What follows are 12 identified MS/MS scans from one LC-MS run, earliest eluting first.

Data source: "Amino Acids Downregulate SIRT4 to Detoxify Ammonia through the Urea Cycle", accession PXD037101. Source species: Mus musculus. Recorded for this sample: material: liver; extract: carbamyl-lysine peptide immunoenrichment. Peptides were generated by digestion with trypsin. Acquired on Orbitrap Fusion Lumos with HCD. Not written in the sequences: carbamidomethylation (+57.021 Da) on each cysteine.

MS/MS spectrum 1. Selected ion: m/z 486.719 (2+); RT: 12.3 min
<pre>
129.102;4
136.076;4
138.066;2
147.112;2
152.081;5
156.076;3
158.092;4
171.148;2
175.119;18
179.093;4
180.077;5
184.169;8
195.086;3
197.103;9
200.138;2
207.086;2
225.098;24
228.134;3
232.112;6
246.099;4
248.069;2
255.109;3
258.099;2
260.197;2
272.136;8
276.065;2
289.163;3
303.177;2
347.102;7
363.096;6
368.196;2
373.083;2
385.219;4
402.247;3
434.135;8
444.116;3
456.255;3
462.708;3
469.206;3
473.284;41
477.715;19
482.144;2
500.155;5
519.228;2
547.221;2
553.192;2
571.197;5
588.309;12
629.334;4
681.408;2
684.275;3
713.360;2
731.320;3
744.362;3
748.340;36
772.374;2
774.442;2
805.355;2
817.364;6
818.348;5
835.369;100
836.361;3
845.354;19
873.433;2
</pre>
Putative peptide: HSCDALNR
Confidence: 99%
Assignments: 158.092 y1-NH3; 175.119 y1; 197.103 a2; 200.138 LN-CO internal; 207.086 b2-H2O; 225.098 b2; 228.134 LN internal; 248.069 SC internal; 272.136 y2-NH3; 276.065 CD internal; 289.163 y2; 347.102 CDA internal; 363.096 SCD internal; 385.219 y3-NH3; 402.247 y3; 434.135 SCDA internal; 456.255 y4-NH3; 473.284 y4; 477.715 p-H2O++; 482.144 b4-H2O; 500.155 b4; 571.197 b5; 588.309 y5; 684.275 b6; 731.320 y6-NH3; 748.340 y6; 817.364 y7-H2O; 818.348 y7-NH3; 835.369 y7

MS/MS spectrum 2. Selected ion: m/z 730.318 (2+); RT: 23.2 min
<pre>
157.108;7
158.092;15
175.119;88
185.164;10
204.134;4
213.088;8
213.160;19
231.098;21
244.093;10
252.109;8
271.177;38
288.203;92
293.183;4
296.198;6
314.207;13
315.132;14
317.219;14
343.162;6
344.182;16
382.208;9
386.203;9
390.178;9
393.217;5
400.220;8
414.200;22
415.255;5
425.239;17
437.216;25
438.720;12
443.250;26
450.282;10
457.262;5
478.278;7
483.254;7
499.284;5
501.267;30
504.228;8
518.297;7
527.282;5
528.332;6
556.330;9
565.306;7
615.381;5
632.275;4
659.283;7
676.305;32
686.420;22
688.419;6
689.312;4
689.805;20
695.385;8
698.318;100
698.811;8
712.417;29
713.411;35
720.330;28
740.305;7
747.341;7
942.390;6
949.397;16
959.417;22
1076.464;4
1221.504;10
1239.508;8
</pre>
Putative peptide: RYTM(ox)GDAPDFDR
Confidence: 90%
Assignments: 157.108 y1-H2O; 158.092 y1-NH3; 175.119 y1; 393.217 a3; 437.216 y3; 632.275 y5-NH3; 676.305 b6-CH4SO; 698.318 p-CH4SO++; 720.330 y6; 740.305 b6; 747.341 b7-CH4SO; 959.417 b9-CH4SO; 1076.464 y10-CH4SO

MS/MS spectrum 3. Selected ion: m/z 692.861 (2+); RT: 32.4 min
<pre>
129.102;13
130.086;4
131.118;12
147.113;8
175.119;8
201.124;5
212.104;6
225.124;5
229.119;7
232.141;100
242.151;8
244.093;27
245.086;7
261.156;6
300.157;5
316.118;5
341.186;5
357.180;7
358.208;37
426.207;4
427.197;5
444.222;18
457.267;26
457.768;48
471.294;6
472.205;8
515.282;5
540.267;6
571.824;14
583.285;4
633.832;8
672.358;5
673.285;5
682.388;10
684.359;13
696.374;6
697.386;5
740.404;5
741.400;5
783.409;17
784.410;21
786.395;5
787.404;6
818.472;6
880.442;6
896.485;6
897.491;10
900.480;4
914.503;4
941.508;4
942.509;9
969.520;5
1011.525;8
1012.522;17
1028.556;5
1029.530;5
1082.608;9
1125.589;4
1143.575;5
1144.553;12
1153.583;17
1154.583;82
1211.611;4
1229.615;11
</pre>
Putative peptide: GGELDISLRPDGR
Confidence: 99%
Assignments: 175.119 y1; 232.141 y2; 244.093 b3; 300.157 GEL internal; 357.180 b4; 426.207 y4-H2O; 427.197 y4-NH3; 444.222 y4; 457.267 y8++; 472.205 b5; 684.359 p-NH3++; 696.374 y6-NH3; 783.409 y7-NH3; 941.508 b9; 1011.525 y9-NH3; 1028.556 y9; 1125.589 a11; 1153.583 b11

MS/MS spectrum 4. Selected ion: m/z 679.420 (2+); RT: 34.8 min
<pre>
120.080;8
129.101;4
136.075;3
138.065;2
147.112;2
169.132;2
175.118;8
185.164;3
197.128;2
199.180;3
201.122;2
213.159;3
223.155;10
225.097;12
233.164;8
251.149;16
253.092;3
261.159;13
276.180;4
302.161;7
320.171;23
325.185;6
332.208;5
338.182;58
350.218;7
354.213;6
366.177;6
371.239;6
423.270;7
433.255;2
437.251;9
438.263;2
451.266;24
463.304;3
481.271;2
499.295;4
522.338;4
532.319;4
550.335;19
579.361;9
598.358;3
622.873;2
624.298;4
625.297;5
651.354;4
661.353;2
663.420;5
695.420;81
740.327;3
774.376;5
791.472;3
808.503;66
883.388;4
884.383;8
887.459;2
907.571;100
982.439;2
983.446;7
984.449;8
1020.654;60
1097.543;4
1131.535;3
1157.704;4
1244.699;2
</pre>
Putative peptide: ISHLVLPVQPVR
Confidence: 99%
Assignments: 169.132 PV-CO internal; 175.118 y1; 185.164 LV-CO internal; 197.128 PV internal; 201.122 b2; 213.159 LV internal; 223.155 HL-CO internal; 225.097 SH internal; 251.149 HL internal; 320.171 b3-H2O; 325.185 PVQ internal; 332.208 b6++; 338.182 b3; 350.218 HLV internal; 354.213 y3-NH3; 371.239 y3; 423.270 a4; 433.255 b4-H2O; 437.251 SHLV internal; 451.266 b4; 463.304 HLVL internal; 499.295 y4; 522.338 a5; 532.319 b5-H2O; 550.335 b5; 579.361 y10++; 598.358 y5; 622.873 y11++; 663.420 b6; 695.420 y6; 791.472 y7-NH3; 808.503 y7; 907.571 y8; 1020.654 y9; 1157.704 y10

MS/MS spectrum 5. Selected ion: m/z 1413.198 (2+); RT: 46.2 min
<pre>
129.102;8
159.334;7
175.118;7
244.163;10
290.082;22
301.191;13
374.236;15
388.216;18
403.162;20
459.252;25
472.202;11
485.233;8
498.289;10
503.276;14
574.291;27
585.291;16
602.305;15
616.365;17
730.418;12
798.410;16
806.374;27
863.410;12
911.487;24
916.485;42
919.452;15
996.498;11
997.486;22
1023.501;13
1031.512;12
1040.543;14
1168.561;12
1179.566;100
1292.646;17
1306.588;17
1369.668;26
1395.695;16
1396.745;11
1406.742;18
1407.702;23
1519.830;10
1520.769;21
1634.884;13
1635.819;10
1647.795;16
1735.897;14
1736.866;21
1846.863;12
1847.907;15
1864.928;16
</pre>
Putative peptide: AKCELSSSVQTDINLPYLTMDASGPK
Confidence: 90%
Assignments: 129.102 y1-H2O; 244.163 y2; 301.191 y3; 388.216 y4; 403.162 CEL internal; 459.252 y5; 574.291 y6; 602.305 b5; 806.374 y8; 863.410 b16-H2O++; 919.452 y9; 1179.566 y11; 1292.646 y12; 1306.588 b12; 1846.863 y17-NH3

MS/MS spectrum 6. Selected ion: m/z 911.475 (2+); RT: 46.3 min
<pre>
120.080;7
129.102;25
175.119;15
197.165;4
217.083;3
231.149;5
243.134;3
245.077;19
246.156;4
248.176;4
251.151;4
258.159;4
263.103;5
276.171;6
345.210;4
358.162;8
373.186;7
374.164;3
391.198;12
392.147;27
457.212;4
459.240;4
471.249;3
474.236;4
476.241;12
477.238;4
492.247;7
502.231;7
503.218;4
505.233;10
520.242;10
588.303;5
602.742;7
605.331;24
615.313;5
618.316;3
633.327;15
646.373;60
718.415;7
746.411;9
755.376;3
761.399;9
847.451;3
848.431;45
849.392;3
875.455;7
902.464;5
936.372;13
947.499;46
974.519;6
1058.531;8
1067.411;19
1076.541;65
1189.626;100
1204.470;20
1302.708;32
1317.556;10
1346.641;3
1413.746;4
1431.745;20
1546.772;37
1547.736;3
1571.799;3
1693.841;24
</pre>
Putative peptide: KFDEILEVSDGIMVAR
Confidence: 99%
Assignments: 120.080 Imm-F; 175.119 y1; 243.134 EI internal; 246.156 y2; 248.176 a2; 258.159 b2-H2O; 263.103 FD internal; 276.171 b2; 358.162 DEI internal; 373.186 b3-H2O; 391.198 b3; 459.240 y4-NH3; 471.249 DEIL internal; 492.247 a4; 502.231 b4-H2O; 503.218 b4-NH3; 520.242 b4; 605.331 a5; 615.313 b5-H2O; 633.327 b5; 646.373 y6; 718.415 a6; 746.411 b6; 761.399 y7; 848.431 y8; 875.455 b7; 902.464 p-H2O++; 947.499 y9; 974.519 b8; 1058.531 y10-H2O; 1076.541 y10; 1189.626 y11; 1302.708 y12; 1413.746 y13-H2O; 1431.745 y13; 1546.772 y14; 1693.841 y15
Probably co-isolated: DEFLLHMSEEDWDR (2+), giving 245.077 b2; 392.147 b3; 505.233 b4; 618.316 b5; 755.376 b6; 936.372 y7; 1067.411 y8; 1204.470 y9; 1317.556 y10

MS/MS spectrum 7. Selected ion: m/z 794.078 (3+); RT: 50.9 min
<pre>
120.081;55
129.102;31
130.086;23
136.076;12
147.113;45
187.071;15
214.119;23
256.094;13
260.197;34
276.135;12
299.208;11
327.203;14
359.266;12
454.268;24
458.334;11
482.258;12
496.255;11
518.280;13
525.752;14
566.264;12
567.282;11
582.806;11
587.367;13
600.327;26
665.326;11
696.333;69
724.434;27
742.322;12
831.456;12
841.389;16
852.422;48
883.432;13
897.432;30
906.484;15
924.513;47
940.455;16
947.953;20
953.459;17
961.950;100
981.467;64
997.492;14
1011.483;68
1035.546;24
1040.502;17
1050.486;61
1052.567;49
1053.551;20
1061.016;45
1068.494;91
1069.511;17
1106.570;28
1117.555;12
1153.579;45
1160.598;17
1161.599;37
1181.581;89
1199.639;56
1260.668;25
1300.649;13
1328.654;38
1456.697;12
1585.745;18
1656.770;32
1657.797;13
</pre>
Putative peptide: (pyro)-QRVEAEVGESLFQEAHEVVLK
Confidence: 99%
Assignments: 120.081 Imm-F; 129.102 y1-H2O; 130.086 y1-NH3; 147.113 y1; 187.071 GE internal; 260.197 y2; 276.135 FQ internal; 359.266 y3; 458.334 y4; 496.255 b4; 518.280 y9-NH3++; 525.752 b10-H2O++; 567.282 b5; 587.367 y5; 600.327 y10++; 696.333 b6; 724.434 y6; 852.422 b8; 897.432 b16++; 924.513 y8; 961.950 b17++; 981.467 b9; 1011.483 b18++; 1035.546 y9-NH3; 1040.502 a10; 1050.486 b10-H2O; 1052.567 y9; 1061.016 b19++; 1068.494 b10; 1117.555 b20++; 1153.579 a11; 1181.581 b11; 1199.639 y10; 1300.649 a12; 1328.654 b12; 1456.697 b13; 1585.745 b14; 1656.770 b15

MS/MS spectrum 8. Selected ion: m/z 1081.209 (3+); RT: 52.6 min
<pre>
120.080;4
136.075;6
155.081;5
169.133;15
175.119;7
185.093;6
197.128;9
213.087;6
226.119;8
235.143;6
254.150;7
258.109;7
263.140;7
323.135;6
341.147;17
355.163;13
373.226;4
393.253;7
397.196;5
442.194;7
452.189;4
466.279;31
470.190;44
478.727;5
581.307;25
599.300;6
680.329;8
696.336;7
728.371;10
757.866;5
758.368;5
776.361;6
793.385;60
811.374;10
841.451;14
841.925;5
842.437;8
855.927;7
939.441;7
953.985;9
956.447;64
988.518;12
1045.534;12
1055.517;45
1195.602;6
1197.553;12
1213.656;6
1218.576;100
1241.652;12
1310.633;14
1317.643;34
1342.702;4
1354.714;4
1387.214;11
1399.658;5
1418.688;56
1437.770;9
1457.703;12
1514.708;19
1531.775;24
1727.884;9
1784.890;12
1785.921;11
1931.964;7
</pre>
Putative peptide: DPQEPIMKEEIFGPVLTVYVYPDDKYR
Confidence: 99%
Assignments: 120.080 Imm-F; 136.075 Imm-Y; 155.081 GP internal; 169.133 PV-CO internal; 175.119 y1; 185.093 a2; 197.128 PV internal; 213.087 b2; 226.119 PQ internal; 235.143 VY-CO internal; 254.150 GPV internal; 258.109 QE internal; 263.140 VY internal; 323.135 b3-H2O; 341.147 b3; 355.163 PQE internal; 373.226 IMK internal; 397.196 y6++; 442.194 a4; 466.279 y3; 470.190 b4; 478.727 y7++; 581.307 y4; 680.329 b6; 696.336 y5; 757.866 b13++; 758.368 b13++ 13C; 776.361 y6-NH3; 793.385 y6; 811.374 b7; 855.927 b15++; 953.985 b17-H2O++; 956.447 y7; 1055.517 y8; 1197.553 b10; 1218.576 y9; 1310.633 b11; 1317.643 y10; 1418.688 y11; 1457.703 b12; 1514.708 b13; 1531.775 y12; 1727.884 y14; 1784.890 y15; 1931.964 y16

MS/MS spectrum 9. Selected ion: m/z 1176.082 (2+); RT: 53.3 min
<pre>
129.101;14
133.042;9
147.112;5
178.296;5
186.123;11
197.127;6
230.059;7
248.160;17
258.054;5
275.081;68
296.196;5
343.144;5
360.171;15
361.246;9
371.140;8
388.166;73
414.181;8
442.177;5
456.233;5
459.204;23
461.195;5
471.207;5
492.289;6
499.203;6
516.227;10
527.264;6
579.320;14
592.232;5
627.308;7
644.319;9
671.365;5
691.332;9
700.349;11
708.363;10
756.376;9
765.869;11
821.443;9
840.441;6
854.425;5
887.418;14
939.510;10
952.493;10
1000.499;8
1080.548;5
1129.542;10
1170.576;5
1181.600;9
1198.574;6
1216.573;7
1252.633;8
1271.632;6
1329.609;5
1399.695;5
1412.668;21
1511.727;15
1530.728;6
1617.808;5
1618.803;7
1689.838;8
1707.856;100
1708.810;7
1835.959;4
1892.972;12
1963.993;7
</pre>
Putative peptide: CNLAGKPVVCATQMLESMITK
Confidence: 99%
Assignments: 133.042 a1; 147.112 y1; 186.123 GK internal; 197.127 PV internal; 248.160 y2; 258.054 b2-NH3; 275.081 b2; 296.196 PVV internal; 360.171 a3; 361.246 y3; 371.140 b3-NH3; 388.166 b3; 442.177 b4-NH3; 456.233 PVVC internal; 459.204 b4; 492.289 y4; 499.203 b5-NH3; 516.227 b5; 527.264 PVVCA internal; 579.320 y5; 627.308 b12-H2O++; 644.319 b6; 691.332 y6-NH3; 700.349 b13++; 708.363 y6; 756.376 y13++; 765.869 b14++; 821.443 y7; 840.441 b8; 854.425 y15++; 939.510 b9; 952.493 y8; 1080.548 y9; 1170.576 b11; 1181.600 y10; 1252.633 y11; 1271.632 b12; 1399.695 b13; 1412.668 y12; 1511.727 y13; 1530.728 b14; 1689.838 y15-H2O; 1707.856 y15; 1835.959 y16; 1892.972 y17; 1963.993 y18

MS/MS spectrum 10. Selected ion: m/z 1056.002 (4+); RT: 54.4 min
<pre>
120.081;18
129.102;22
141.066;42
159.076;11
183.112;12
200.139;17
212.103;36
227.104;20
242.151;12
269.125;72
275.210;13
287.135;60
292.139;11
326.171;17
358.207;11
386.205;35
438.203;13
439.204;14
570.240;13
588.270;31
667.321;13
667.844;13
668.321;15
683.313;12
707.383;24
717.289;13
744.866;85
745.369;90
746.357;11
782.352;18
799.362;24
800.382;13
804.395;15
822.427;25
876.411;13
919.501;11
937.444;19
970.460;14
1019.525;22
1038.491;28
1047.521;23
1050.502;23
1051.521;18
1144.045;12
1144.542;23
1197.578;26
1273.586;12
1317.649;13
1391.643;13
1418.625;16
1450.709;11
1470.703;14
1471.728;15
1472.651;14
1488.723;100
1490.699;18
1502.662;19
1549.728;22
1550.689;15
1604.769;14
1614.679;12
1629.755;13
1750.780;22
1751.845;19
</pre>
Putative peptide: GTQVMTSLTSVLHDSTEFPNPEVFDPGHFLDDNGNFKK
Confidence: 90%
Assignments: 120.081 Imm-F; 129.102 y1-H2O; 141.066 b2-H2O; 159.076 b2; 212.103 PN internal; 227.104 PE internal; 269.125 b3-H2O; 275.210 y2; 287.135 b3; 292.139 PGH internal; 326.171 PEV internal; 358.207 a4; 386.205 b4; 588.270 PEVFD internal; 667.321 PGHFLD internal; 707.383 y6; 744.866 y13++; 745.369 y13++ 13C; 800.382 b8-H2O; 804.395 y7-H2O; 937.444 y8; 1038.491 y18++; 1050.502 y9; 1144.045 y20++; 1144.542 y20++ 13C; 1197.578 y10; 1273.586 y22-NH3++; 1391.643 y12; 1470.703 b14; 1488.723 y13; 1549.728 y27-H2O++

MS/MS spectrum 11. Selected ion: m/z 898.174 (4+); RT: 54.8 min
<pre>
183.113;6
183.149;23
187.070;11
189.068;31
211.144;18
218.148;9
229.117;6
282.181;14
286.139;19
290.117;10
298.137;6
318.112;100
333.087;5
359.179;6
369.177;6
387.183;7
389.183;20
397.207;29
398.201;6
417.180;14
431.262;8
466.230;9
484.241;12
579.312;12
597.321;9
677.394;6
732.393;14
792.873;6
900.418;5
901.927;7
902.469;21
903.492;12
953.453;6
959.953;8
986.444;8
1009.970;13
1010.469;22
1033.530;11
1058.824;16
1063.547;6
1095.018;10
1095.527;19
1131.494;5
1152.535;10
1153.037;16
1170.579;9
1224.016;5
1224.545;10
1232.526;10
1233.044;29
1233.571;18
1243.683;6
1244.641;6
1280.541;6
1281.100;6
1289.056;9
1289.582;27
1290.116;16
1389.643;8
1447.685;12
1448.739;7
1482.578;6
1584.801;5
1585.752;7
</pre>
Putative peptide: MGEVPLADSILCDGLTDAFHNYHMGITAENVAK
Confidence: 90%
Assignments: 189.068 b2; 218.148 y2; 282.181 PLA internal; 286.139 GEV internal; 290.117 a3; 318.112 b3; 333.087 CDG internal; 387.183 LADS internal; 389.183 a4; 397.207 PLAD internal; 417.180 b4; 431.262 y4; 484.241 PLADS internal; 597.321 PLADSI internal; 732.393 y7; 792.873 y14++; 900.418 b9; 901.927 y16++; 953.453 b26+++; 1009.970 y18++; 1010.469 y18++ 13C; 1033.530 y10; 1095.018 y20++; 1095.527 y20++ 13C; 1152.535 y21++; 1153.037 y21++ 13C; 1170.579 y11; 1447.685 y13

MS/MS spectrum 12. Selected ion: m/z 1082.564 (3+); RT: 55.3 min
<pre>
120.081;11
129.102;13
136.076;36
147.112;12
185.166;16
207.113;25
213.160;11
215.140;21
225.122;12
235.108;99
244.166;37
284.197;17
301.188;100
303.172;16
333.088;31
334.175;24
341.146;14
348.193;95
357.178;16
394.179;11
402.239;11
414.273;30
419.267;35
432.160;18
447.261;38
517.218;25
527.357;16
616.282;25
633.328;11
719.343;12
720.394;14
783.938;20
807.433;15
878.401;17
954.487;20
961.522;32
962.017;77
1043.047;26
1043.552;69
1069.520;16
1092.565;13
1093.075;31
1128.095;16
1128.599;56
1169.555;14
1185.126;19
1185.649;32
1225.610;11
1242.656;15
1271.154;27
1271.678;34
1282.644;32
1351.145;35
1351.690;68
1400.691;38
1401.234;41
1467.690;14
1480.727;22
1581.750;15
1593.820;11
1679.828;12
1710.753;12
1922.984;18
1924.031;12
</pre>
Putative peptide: YALVVCGDIAVYPSGNARPTGGAGAVAMLIGPK
Confidence: 90%
Assignments: 129.102 y1-H2O; 136.076 Imm-Y; 147.112 y1; 207.113 a2; 235.108 b2; 244.166 y2; 284.197 ALV internal; 301.188 y3; 333.088 CGD internal; 334.175 AVY internal; 348.193 b3; 357.178 GDIA internal; 414.273 y4; 419.267 a4; 447.261 b4; 527.357 y5; 783.938 y17++; 878.401 b8; 961.522 y21++; 1043.047 y22++; 1128.095 y24++; 1679.828 b16